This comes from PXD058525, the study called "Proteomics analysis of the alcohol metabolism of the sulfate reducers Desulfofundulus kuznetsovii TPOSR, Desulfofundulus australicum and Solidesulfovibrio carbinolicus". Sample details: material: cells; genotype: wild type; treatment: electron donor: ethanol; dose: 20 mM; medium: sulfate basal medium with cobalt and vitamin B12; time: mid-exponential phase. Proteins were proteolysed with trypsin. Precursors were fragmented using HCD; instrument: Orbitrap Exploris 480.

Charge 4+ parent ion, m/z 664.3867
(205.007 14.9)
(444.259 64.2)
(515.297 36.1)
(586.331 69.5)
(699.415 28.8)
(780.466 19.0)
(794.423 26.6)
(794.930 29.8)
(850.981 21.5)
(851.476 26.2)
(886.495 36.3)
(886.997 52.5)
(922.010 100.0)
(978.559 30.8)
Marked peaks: 444.259 is y4; 515.297 is y5; 586.331 is y6; 699.415 is y7; 794.423 is b15++; 794.930 is b15++ isotope; 850.981 is b16++; 851.476 is b16++ isotope; 886.495 is b17++; 886.997 is b17++ isotope; 922.010 is b18++; 978.559 is b19++
Proposed peptide: LRLPDEAATLELGHALAAILAAPATR
Probability correct: 90%
Explained intensity: 94%
Cleavages seen: 8 of 25
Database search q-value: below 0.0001
From protein: tRNA threonylcarbamoyladenosine biosynthesis protein TsaE (C3Y92_08165, A0A4P6HJZ4)
Residues: 9-34